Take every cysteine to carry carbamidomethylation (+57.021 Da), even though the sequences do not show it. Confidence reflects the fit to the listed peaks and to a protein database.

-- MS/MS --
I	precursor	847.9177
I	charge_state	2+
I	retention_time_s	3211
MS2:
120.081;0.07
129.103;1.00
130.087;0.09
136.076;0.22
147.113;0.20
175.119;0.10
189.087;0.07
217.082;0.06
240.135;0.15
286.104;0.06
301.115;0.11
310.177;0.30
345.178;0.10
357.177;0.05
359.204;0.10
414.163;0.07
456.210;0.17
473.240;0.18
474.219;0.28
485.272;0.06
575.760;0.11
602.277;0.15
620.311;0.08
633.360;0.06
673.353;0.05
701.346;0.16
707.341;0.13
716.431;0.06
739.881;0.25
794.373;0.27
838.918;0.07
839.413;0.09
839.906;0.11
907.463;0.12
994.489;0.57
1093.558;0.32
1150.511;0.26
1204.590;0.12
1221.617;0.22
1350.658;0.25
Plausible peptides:
- SEKEQVSISSFYYK - 0.99
Modified residues: none; Formula: C77H115N17O26; Calculated mass: 1693.8199 Da; Mass error: +0.5 ppm; From protein: GATOR2 complex protein WDR59 (WDR59, Q6PJI9); Location: 607-620; Organism: Homo sapiens; Precursor neutral mass: 1693.821 Da; Order not fixed by the main ion series: S1-E2
Peaks accounted for:
120.081: imm(F)
129.103: y1-H2O
130.087: y1-NH3
136.076: imm(Y)
147.113: y1
189.087: a2
217.082: b2
310.177: y2
345.178: b3
357.177: int. EQV
456.210: b4-H2O
473.240: y3
474.219: b4
485.272: int. KEQV
602.277: b5
620.311: y4
673.353: a6
701.346: b6
707.341: y5
739.881: y12^2
794.373: y6
838.918: precursor-H2O^2
839.413: precursor-NH3^2
907.463: y7
994.489: y8
1093.558: y9
1204.590: b11-H2O
1221.617: y10
1350.658: y11

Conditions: The sample is from Homo sapiens. Recorded for this sample: material: kidney tissue; method: LC-MS/MS, Q Exactive HF. Enzymatic digestion was performed using trypsin. Which fragmentation method? HCD.